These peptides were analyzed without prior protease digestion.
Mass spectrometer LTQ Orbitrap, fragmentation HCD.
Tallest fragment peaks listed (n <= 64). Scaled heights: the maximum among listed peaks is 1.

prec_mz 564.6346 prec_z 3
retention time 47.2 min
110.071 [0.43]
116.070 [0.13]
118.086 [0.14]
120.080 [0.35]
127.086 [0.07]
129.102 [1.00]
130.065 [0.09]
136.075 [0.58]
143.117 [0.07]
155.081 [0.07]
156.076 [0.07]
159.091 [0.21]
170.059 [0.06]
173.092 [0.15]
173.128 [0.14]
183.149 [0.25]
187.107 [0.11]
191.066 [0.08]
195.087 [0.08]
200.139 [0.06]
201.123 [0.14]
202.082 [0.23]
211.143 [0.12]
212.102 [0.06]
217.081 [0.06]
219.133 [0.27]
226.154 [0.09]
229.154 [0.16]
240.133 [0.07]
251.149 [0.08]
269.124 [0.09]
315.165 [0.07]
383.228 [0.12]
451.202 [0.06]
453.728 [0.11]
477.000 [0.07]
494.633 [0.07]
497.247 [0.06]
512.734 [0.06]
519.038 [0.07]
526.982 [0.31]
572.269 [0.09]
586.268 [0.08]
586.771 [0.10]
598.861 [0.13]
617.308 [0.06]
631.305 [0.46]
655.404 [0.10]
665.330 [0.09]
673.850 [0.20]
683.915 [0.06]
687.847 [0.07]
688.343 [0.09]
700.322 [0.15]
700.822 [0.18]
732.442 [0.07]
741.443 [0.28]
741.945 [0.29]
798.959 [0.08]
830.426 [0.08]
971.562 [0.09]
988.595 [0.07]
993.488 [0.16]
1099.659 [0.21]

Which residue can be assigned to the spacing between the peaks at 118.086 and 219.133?
The difference is 101.047, which corresponds to threonine (T), residue mass 101.048.

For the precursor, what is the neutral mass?
Result 1690.882 Da; calc: (m/z − 1.00728) × 3.

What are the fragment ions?
118.09 -> y1 +V | 219.13 -> y2 +T | 202.08 -> b2 +SN | 315.17 -> b3 +I | 830.43 -> b7 | 993.49 -> b8 +Y | 497.25 -> b8²⁺ | 631.31 -> b11²⁺ +PNG | 687.85 -> b12²⁺ +I | 201.12 -> y2-H2O | 269.12 -> int(PNG) | 110.07 -> H immonium | 136.08 -> Y immonium | 688.34 -> b12²⁺ isotope

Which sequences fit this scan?
SNIQIHHYPNGIVTV
Probability: 99%

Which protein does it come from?
Transforming growth factor-beta-induced protein ig-h3 (TGFBI, Q15582), residues 198 to 212.

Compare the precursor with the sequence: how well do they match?
Against the calculated m/z of 564.6336, the error is +1.7 ppm.

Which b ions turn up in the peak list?
b2, b3, b7, b8, b11 and b12.

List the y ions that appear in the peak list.
y1 and y2.